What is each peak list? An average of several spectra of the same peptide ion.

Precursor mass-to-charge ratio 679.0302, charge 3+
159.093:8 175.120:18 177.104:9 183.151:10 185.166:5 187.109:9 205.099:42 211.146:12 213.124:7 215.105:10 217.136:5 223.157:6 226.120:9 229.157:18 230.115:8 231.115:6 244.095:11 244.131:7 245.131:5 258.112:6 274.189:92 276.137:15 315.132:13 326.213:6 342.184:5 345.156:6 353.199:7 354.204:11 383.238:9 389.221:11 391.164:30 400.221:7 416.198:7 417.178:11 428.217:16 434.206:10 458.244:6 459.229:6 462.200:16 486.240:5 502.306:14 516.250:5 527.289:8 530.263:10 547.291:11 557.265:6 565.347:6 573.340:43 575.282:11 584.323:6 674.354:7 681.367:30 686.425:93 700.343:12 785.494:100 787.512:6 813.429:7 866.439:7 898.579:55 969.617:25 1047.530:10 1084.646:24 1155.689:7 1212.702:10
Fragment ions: 175.120 y1, 274.189 y2, 389.221 y3, 502.306 y4, 573.340 y5, 686.425 y6, 785.494 y7, 898.579 y8, 969.617 y9, 1084.646 y10, 1155.689 y11, 1212.702 y12, 177.104 int FG-CO, 187.109 int DV-CO, 205.099 int FG, 215.105 int DV, 244.095 int GAD, 258.112 int ADA, 276.137 int FGA, 315.132 int GADA, 391.164 int FGAD, 159.093 Imm-W
Top candidate: GWFERFGADALVLALDVR
Assignment confidence: 98%
Calculated mass: 2034.0687 Da | Cleavages seen: 12 of 17 | Organism: Escherichia coli | Order not shown by the fragments: G1-F6

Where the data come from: The specimen is from Escherichia coli. Frag. method: HCD.